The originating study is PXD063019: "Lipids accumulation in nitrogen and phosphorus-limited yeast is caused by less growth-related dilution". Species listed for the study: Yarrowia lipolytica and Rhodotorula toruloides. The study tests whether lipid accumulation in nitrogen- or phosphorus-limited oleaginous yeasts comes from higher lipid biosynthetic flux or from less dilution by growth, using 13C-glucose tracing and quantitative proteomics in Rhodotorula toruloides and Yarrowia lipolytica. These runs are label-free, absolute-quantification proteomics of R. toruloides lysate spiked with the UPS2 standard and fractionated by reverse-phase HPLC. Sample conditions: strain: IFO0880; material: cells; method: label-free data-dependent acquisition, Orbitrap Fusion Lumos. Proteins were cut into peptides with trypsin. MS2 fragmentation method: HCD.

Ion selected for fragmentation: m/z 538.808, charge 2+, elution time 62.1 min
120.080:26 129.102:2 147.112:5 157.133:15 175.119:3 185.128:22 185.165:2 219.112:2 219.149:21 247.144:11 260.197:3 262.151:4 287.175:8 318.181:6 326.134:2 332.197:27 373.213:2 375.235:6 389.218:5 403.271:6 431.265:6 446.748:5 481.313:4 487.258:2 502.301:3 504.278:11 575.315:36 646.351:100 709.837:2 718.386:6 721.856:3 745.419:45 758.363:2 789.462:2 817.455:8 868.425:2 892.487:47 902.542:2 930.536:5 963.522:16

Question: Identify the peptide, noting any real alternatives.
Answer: LAFVAAELSR
Estimated probability: 0.99

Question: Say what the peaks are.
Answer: 120.080 immonium F; 157.133 a_2; 175.119 y_1; 185.128 b_2; 219.112 internal-AF; 219.149 internal-FV-CO; 247.144 internal-FV; 262.151 y_2; 318.181 internal-AFV; 332.197 b_3; 373.213 y_7++; 375.235 y_3; 389.218 internal-AFVA; 403.271 a_4; 431.265 b_4; 446.748 y_8++; 502.301 b_5; 504.278 y_4; 575.315 y_5; 646.351 y_6; 745.419 y_7; 892.487 y_8; 963.522 y_9

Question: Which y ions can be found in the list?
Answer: y1, y2, y3, y4, y5, y6, y7, y8 and y9.

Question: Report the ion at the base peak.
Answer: The ion at m/z 646.351 is y_6, corresponding to the last 6 residues (AAELSR), charge 1+.